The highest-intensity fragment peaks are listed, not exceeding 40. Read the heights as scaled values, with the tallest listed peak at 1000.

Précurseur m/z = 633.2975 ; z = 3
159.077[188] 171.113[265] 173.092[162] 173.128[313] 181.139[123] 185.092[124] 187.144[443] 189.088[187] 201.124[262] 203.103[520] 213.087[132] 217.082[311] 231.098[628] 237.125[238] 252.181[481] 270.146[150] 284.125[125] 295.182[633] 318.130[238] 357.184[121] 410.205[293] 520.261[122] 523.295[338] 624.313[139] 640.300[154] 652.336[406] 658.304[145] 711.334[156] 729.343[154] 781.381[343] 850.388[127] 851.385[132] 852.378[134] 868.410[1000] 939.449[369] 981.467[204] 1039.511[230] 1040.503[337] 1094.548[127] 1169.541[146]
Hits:
#1 TESPATAAETASEELDNR[Label:13C(6)] - very high
Modifications: a heavy SILAC label on R18 | Molecular formula: C69[13C]6H122N22O35 | Theoretical neutral mass: 1896.8644 Da | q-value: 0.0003 | Order not shown by the fragments: T1-E2, P4-A7
Marked peaks:
- 159.077: int. AS
- 173.092: int. AT
- 181.139: y(1)
- 185.092: int. SP
- 189.088: int. ES-CO
- 203.103: a(2)
- 213.087: b(2)-H2O
- 217.082: int. ES
- 231.098: b(2)
- 270.146: int. PAT
- 295.182: y(2)
- 318.130: b(3)
- 410.205: y(3)
- 523.295: y(4)
- 640.300: b(7)-H2O
- 652.336: y(5)
- 658.304: b(7)
- 711.334: b(8)-H2O
- 729.343: b(8)
- 781.381: y(6)
- 851.385: y(7)-NH3
- 868.410: y(7)
- 939.449: y(8)
- 1040.503: y(9)
- 1169.541: y(10)

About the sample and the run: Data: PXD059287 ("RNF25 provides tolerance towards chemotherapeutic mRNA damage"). The sample originates from Homo sapiens. Conditions of this sample: strain: HAP1; material: cells; dose: 5 µM; time: 4 hours; extract: diGly (ubiquitin remnant) peptide enrichment. Digestion protease: trypsin. MS instrument: Q Exactive Plus | fragmentation: HCD.